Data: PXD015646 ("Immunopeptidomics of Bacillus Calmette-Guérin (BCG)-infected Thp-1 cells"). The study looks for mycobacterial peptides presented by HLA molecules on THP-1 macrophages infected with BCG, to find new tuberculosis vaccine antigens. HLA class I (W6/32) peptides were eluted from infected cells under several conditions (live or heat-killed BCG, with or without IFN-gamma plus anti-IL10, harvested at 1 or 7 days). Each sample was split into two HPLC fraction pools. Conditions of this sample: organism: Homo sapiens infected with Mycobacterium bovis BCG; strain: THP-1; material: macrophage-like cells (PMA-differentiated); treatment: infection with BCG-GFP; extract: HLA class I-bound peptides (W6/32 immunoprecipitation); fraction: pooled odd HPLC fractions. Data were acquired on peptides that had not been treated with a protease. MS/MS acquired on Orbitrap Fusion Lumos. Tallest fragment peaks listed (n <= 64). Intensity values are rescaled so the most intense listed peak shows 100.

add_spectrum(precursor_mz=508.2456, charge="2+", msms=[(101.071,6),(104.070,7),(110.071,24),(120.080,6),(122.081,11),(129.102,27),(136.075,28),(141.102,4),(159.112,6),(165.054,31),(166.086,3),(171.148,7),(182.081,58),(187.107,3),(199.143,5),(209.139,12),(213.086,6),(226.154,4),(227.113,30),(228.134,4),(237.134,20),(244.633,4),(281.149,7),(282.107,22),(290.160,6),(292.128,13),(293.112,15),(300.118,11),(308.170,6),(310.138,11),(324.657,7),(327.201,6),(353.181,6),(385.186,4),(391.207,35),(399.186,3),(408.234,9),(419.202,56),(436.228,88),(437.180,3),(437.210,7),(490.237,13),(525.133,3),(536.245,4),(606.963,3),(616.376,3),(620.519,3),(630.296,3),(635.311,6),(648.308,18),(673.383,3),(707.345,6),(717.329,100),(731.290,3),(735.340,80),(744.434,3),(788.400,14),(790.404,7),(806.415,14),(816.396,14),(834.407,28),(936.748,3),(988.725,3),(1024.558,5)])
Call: HVAQPDSVY
Estimated confidence: secure, 99%
Elemental formula: C45H66N12O15
Error: -0.4 ppm
Bond coverage: 6 of 8
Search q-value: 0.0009
Measured neutral mass: 1014.477 Da
Order not fixed by the main ion series: H1-V2, P5-D6
Peak labels:
717.329: b(7)-H2O
436.228: b(4)
735.340: b(7)
182.081: y(1)
419.202: b(4)-NH3
136.075: imm Y
834.407: b(8)
110.071: imm H
282.107: internal PDS-H2O
237.134: b(2)
648.308: b(6)
816.396: b(8)-H2O
806.415: a(8)
209.139: a(2)
300.118: internal PDS
408.234: a(4)
281.149: y(2)
324.657: b(6) 2+
213.086: internal PD
101.071: imm Q
308.170: b(3)
159.112: internal SV-CO
290.160: b(3)-H2O
707.345: a(7)
187.107: internal SV
630.296: b(6)-H2O
399.186: internal PDSV